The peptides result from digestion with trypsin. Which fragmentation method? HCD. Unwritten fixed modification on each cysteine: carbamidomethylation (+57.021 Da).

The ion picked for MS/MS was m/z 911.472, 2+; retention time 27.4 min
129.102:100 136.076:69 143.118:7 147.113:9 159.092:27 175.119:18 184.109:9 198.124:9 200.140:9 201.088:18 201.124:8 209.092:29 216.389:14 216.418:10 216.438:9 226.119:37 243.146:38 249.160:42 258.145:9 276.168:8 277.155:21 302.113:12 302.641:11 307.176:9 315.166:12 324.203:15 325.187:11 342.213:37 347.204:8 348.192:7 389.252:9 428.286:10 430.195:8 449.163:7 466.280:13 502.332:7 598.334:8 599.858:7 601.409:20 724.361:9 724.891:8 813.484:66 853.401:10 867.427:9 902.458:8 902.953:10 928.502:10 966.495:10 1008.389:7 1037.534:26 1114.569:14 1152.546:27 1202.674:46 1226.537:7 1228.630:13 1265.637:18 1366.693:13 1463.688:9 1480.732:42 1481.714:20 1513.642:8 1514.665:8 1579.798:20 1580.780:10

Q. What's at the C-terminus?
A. Lysine, symbol K.

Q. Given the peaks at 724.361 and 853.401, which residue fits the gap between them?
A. The match is glutamate (E): gap 129.040, residue mass 129.043.

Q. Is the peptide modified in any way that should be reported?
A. Negative.

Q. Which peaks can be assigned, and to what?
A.
147.11,y1
466.28,y3
724.36,y5
853.40,y6
966.50,y7
1037.53,y8
1152.55,y9
1265.64,y10
1366.69,y11
1480.73,y12
1579.80,y13
243.15,b2
342.21,b3
129.10,y1-18
1463.69,y12-17
226.12,b2-17
324.20,b3-18
325.19,b3-17
902.46,precursor-18^2+
902.95,precursor-17^2+
315.17,int. VNT
136.08,immonium Y

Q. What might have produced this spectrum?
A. NKVNTLDALEEEYRK (0.99)

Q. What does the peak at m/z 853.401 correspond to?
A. The ion observed at m/z 853.401 is y6. It represents the last 6 residues (EEEYRK), charge 1+.

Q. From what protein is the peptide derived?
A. Solute carrier family 43 (EmuJ_000763900, A0A068YCZ1), residues 223 to 237.

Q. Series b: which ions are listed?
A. b2 and b3.